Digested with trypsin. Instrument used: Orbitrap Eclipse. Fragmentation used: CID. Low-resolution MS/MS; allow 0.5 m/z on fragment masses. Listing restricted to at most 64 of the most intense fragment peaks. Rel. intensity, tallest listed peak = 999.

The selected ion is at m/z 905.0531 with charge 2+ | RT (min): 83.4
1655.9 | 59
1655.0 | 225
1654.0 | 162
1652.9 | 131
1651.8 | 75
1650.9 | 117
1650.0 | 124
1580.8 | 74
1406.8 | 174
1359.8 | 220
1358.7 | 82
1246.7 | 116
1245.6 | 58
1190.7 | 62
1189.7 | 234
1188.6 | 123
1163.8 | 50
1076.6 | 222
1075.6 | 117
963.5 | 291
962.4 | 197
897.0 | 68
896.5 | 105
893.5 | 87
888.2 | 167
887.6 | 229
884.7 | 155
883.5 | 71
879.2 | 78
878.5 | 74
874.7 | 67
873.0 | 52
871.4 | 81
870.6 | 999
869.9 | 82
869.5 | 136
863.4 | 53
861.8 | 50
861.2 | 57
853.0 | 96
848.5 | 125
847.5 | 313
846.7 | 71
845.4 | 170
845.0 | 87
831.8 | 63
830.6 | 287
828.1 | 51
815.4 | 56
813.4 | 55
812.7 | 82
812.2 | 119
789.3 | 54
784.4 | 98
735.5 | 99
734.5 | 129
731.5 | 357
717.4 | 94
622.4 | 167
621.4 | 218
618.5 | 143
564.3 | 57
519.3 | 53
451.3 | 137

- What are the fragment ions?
  451.3 is y1, 564.3 is y2, 621.4 is y3, 734.5 is y4, 962.4 is b6, 1075.6 is b7, 1188.6 is b8, 1245.6 is b9, 1358.7 is b10, 717.4 is y4-NH3, 830.6 is y5-NH3, 847.5 is y5 or b5

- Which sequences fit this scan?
  (tmtpro)-VNETVDIIGIK(tmtpro), probability 99%

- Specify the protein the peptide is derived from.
  Elongation factor Tu (tuf, A0A291QDM5), residues 241 to 251.

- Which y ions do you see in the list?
  y1, y2, y3 and y4.

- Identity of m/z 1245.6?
  The ion b9 accounts for m/z 1245.6: the first 9 residues (VNETVDIIG), charge 1+.

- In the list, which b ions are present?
  b6, b7, b8, b9 and b10.